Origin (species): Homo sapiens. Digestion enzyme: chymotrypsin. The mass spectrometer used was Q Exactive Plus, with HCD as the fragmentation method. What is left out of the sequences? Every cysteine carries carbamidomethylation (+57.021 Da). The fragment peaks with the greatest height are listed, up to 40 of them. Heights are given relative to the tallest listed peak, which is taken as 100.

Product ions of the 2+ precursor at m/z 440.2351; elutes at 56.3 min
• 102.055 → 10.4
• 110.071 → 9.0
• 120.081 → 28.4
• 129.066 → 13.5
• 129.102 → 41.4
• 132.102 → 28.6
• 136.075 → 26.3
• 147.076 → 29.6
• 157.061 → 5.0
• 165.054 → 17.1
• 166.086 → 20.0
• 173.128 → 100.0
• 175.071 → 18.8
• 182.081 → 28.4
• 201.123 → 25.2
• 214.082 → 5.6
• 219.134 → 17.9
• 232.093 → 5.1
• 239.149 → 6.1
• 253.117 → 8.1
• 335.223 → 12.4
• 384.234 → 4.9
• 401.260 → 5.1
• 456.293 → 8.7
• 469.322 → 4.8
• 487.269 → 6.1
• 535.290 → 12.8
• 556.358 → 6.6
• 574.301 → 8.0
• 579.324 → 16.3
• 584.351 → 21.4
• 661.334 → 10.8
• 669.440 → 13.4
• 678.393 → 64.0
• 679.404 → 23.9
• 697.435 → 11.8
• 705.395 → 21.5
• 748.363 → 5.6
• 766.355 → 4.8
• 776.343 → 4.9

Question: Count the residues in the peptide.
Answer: 9 residues in total.

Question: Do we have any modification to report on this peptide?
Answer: No, there is none to report.

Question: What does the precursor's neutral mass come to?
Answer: A neutral mass of 878.456 Da follows from (m/z − 1.00728) × 2.

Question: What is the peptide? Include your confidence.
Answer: {"SSGLKGMSL": "99%"}

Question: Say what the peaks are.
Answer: 147.08 = a2, 132.10 = y1, 201.12 = y2-H2O, 705.40 = y7, 175.07 = b2, 219.13 = y2, 535.29 = y5, 661.33 = b7, 748.36 = b8, 214.08 = b3-H2O, 232.09 = b3, 157.06 = b2-H2O
Probable second peptide in the scan: SLVRQLY, charge 2, m/z 439.76; its peaks: 182.08 = y1, 456.29 = b4, 579.32 = y4, 584.35 = b5, 678.39 = y5, 697.44 = b6